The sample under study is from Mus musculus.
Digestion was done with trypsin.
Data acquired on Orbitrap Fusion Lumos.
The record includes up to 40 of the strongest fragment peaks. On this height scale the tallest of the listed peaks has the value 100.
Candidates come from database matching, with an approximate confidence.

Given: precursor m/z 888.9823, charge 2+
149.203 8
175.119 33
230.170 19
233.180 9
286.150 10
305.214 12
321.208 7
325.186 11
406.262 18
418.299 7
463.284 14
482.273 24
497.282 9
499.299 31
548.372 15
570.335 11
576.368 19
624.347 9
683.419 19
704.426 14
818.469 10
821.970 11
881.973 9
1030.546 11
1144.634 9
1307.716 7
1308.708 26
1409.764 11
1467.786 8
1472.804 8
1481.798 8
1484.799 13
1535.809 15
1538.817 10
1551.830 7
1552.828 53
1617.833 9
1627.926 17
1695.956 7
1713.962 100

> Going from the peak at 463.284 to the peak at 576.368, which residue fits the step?
Here the gap is 113.084, a match for leucine or isoleucine (L/I) with its residue mass of 113.084.

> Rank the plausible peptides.
[+304.2071]-TGLQNM[+15.9949]ELAPVQR
Assignment confidence: 0.99

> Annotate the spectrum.
175.119 [y1], 499.299 [y4], 570.335 [y5], 683.419 [y6], 406.262 [b1], 463.284 [b2], 576.368 [b3], 704.426 [b4], 818.469 [b5], 286.150 [y2-NH3], 482.273 [y4-NH3], 1030.546 [b7-CH4SO], 548.372 [a3], 325.186 [PVQ internal], 305.214 [cleaved tag]